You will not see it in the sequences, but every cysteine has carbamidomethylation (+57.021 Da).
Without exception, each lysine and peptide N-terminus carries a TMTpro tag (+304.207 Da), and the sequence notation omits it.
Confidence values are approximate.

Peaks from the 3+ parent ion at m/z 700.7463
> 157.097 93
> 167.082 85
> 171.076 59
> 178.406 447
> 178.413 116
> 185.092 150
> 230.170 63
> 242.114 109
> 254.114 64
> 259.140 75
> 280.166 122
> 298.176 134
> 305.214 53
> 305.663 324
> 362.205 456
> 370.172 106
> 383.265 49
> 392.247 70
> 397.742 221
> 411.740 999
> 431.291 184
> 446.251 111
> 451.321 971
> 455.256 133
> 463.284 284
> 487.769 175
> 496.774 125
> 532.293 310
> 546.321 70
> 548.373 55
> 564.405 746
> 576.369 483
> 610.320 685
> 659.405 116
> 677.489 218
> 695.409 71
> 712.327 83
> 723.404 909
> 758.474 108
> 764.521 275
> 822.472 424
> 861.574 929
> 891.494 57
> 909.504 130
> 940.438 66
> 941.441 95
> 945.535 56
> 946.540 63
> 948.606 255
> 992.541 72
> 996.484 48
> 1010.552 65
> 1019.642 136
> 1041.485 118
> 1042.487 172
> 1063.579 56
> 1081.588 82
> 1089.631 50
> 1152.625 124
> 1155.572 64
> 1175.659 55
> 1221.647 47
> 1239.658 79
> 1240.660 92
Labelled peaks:
* 451.321 = y(1)
* 564.405 = y(2)
* 677.489 = y(3)
* 764.521 = y(4)
* 861.574 = y(5)
* 431.291 = y(5)++
* 948.606 = y(6)
* 1019.642 = y(7)
* 392.247 = b(1)
* 463.284 = b(2)
* 610.320 = b(3)
* 723.404 = b(4)
* 822.472 = b(5)
* 909.504 = b(6)
* 1010.552 = b(7)
* 1081.588 = b(8)
* 1152.625 = b(9)
* 1239.658 = b(10)
* 546.321 = b(3)-CH4SO
* 659.405 = b(4)-CH4SO
* 758.474 = b(5)-CH4SO
* 891.494 = b(6)-H2O
* 992.541 = b(7)-H2O
* 1063.579 = b(8)-H2O
* 1175.659 = b(10)-CH4SO
* 1221.647 = b(10)-H2O
* 695.409 = a(4)
* 157.097 = SP-CO internal
* 167.082 = SP-H2O internal
* 185.092 = SP internal
* 280.166 = PSL-H2O internal
* 298.176 = PSL internal
* 305.214 = cleaved tag
* 1240.660 = b(10) iso1
Top hit: SAM[Oxidation]LVSTAASPSLIK
Confidence in the match: 99%
Mass error: +0.6 ppm | Backbone bonds with an ion: 14 of 14 | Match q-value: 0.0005 | Protein: Lamina-associated polypeptide 2, isoform alpha (TMPO, P42166) | Cleavage: one end was not made by the enzyme | Order taken from the database: none

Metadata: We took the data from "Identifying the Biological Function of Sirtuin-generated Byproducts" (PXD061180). This one is from Homo sapiens. Sample details: strain: HCT116; material: cell lysate; extract: soluble fraction after 48-58 °C heat gradient; multiplexed treatments: water control, O-acetyl-ADP-ribose, ADP-ribose, nicotinamide, NAD, AMP (1 mM each). Protein digestion was performed with trypsin. Mass spectrometer Orbitrap Fusion Lumos, fragmentation HCD.